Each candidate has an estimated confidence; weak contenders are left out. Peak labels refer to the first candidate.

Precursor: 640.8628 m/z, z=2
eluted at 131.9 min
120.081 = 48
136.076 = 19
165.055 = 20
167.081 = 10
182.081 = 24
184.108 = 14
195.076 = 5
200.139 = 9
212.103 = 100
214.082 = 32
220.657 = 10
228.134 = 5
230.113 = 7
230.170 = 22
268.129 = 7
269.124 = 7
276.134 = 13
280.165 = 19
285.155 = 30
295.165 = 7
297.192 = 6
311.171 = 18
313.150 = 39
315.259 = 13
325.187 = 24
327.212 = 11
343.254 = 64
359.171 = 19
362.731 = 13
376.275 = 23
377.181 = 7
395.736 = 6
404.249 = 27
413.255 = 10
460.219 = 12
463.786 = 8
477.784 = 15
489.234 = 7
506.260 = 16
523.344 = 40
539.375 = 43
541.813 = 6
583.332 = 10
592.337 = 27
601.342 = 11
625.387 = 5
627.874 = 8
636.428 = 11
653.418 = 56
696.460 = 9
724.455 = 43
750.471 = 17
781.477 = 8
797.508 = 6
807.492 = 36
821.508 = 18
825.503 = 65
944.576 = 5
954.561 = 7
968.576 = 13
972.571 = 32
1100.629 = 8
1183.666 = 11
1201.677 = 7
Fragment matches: 120.081 imm(F) | 214.082 b2 | 230.170 tag ion | 285.155 a3 | 313.150 b3 | 376.275 y1 | 460.219 b4 | 523.344 y2 | 636.428 y3 | 750.471 y4 | 821.508 y5 | 968.576 y6
Suggested sequence: (ac)-GNVFANLFK(tmt)
Confidence: 99%
PTMs: acetylation on the N-terminus and a TMT 6/10/11-plex tag on K9; Molecular formula: C58[13C]4H94N13[15N]O15; Calculated monoisotopic mass: 1279.7128 Da; Precursor mass error: -1.3 ppm; Explained intensity: 24%; Source protein: ADP-ribosylation factor 1 (Arf1, P61209); Taxon: Drosophila melanogaster

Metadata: The sample comes from Drosophila melanogaster. The sample: run type: fraction series; strain: w1118; material: thorax (skeletal muscle), male; mixed conditions: age 1 week and 8 weeks; fraction: 9. The digestion used trypsin. Instrument: Orbitrap Fusion (fragmentation by HCD).